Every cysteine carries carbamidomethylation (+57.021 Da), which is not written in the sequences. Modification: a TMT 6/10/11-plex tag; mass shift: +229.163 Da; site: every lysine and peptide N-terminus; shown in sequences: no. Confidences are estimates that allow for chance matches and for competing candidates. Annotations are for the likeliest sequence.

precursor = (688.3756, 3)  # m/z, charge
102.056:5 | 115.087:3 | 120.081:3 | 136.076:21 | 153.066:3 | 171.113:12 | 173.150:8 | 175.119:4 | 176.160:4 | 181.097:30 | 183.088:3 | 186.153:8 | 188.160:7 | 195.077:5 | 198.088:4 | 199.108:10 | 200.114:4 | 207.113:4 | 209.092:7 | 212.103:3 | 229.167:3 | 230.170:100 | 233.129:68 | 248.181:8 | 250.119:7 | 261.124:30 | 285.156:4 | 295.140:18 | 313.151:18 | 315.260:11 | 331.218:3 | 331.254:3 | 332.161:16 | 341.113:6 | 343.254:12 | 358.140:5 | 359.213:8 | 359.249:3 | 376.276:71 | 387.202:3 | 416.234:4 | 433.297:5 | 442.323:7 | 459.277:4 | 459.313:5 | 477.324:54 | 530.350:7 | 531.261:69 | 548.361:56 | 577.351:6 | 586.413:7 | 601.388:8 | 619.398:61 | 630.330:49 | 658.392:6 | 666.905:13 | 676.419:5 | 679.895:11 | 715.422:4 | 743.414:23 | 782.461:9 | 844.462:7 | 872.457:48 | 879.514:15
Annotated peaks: 376.276: y1 | 477.324: y2 | 548.361: y3 | 619.398: y4 | 782.461: y5 | 879.514: y6 | 359.213: b1 | 416.234: b2 | 531.261: b3 | 630.330: b4 | 743.414: b5 | 872.457: b6 | 359.249: y1-17 | 459.313: y2-18 | 530.350: y3-18 | 601.388: y4-18 | 331.218: a1 | 715.422: a5 | 844.462: a6 | 171.113: PT-28 internal | 181.097: PT-18 internal | 199.108: PT internal | 212.103: NP internal | 233.129: PY-28 internal | 261.124: PY internal | 295.140: PTN-18 internal | 313.151: PTN internal | 332.161: PYA internal | 102.056: imm E | 136.076: imm Y | 230.170: tag ion
Shortlist: {"EGDVLEPTNPYAATK": "99%"}
Molecular formula: C86[13C]8H149N19[15N]2O30 | Theoretical neutral mass: 2062.0988 Da | Explained intensity: 81% | Neutral mass: 2062.105 Da

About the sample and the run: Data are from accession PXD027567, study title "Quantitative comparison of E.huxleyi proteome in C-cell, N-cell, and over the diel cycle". Sample source (organism): Emiliania huxleyi. The sample was digested using trypsin. Fragmentation by HCD; spectra measured on Q Exactive HF.